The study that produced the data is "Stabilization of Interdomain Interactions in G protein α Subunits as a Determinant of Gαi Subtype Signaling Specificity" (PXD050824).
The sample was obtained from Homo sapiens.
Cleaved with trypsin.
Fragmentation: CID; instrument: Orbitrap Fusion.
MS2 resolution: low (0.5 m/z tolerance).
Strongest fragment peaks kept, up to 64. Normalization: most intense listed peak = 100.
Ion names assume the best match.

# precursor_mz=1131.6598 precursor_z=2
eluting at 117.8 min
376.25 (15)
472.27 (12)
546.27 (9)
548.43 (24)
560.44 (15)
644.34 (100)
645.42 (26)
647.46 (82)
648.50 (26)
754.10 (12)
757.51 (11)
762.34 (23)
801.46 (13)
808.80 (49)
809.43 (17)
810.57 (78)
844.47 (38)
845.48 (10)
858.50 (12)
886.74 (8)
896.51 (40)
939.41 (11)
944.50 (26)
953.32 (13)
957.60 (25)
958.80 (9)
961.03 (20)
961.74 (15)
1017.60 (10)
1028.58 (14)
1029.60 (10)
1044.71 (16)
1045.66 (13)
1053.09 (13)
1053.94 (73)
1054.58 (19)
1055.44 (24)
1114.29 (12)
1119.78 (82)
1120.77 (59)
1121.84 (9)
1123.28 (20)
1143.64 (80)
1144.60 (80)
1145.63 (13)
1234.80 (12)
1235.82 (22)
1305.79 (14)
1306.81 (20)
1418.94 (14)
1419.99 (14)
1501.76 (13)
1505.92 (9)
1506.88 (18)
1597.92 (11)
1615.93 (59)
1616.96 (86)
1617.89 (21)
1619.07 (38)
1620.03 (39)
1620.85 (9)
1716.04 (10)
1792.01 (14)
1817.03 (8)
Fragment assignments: 376.25 = y1 +K[+229.1629] | 548.43 = y3 +TA | 647.46 = y4 +V | 762.34 = y5 +D | 1119.78 = y6 +K[+229.1629] | 1234.80 = y7 +D | 1305.79 = y8 +A | 1418.94 = y9 +L | 1505.92 = y10 +S | 1619.07 = y11 +L | 896.51 = y13++ +GD | 961.03 = y14++ +E | 472.27 = b2 +[+229.1629]-LE | 644.34 = b4 +GD | 757.51 = b5 +L | 844.47 = b6 +S | 957.60 = b7 +L | 1028.58 = b8 +A | 1143.64 = b9 +D | 1615.93 = b11 +K[+229.1629]D | 808.80 = b11++ | 1716.04 = y12-H2O | 1597.92 = b11-H2O | 645.42 = b4 13C | 648.50 = y4 13C | 845.48 = b6 13C | 958.80 = b7 13C | 1029.60 = b8 13C | 1120.77 = y6 13C | 1419.99 = y9 13C | 1620.03 = y11 13C
Ranked matches:
- [+229.1629]-LEGDLSLADK[+229.1629]DVTAK[+229.1629] (confidence 0.99)
Modified residues: a TMT 6/10/11-plex tag on the N-terminus, a TMT 6/10/11-plex tag on K10 and a TMT 6/10/11-plex tag on K15
Chemical formula: C91[13C]12H175N20[15N]3O32
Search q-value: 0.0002
From protein: Protein AHNAK2 (AHNAK2, Q8IVF2)